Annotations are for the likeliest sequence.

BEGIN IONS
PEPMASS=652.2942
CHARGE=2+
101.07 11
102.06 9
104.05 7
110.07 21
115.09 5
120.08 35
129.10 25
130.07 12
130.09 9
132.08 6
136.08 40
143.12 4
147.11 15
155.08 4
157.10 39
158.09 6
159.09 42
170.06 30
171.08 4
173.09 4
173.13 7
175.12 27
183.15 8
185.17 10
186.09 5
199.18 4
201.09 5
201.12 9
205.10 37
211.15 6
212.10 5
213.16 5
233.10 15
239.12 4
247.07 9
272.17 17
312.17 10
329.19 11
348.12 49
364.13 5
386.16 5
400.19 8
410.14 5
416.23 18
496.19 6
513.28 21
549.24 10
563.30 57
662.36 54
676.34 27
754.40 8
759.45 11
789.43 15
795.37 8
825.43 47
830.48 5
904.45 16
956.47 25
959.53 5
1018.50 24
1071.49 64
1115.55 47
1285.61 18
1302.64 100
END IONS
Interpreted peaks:
175.12: y1 +R
329.19: y3 +PG
416.23: y4 +S
563.30: y5 +F
662.36: y6 +V
825.43: y7 +Y
956.47: y8 +M
1071.49: y9 +D
233.10: b2 +TM
348.12: b3 +D
158.09: y1-NH3
312.17: y3-NH3
205.10: a2
155.08: int(PG)
247.07: int(MD)
410.14: int(DMY)
104.05: immonium M
120.08: immonium F
136.08: immonium Y
Possible sequences:
1. TMDMYVFSPGR (prob. 99%)
Chemical formula: C57H86N14O17S2
Error: +0.1 ppm
Explained intensity: 44%
From protein: Fatty acyl CoA synthetase, putative (Tb10.70.4200, Q38BS1)
Species: Trypanosoma brucei

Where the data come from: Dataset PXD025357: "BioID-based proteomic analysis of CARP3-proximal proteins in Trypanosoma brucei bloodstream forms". Taxon: Trypanosoma brucei. Experimental condition: material: cells; time: bloodstream form. Protease used: trypsin. Mass spectrometer used: Q Exactive. The peak lists were processed by MaxQuant, which moves fragments of known charge to their 1+ m/z.